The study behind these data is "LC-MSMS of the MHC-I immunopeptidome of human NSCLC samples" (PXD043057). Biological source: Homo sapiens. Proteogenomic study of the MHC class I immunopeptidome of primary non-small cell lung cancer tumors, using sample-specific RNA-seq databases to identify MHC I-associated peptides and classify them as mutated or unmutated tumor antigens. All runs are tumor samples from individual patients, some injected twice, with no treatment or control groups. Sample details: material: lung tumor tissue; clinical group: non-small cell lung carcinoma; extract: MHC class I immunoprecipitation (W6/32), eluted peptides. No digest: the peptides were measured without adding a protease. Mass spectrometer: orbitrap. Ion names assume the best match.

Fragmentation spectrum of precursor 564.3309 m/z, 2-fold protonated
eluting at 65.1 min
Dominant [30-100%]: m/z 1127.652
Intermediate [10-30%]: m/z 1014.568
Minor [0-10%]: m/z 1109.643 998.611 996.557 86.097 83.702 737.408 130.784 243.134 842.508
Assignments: y7 (842.508) | y8 (998.611) | b8 (996.557) | y2-H2O (243.134) | b6-NH3 (737.408) | precursor (1127.652) | imm L/I (86.097)
Matches:
1) ERARLQLEL - leaning
2) ERARLQIEI - doubtful
Neutral mass: 1126.647 Da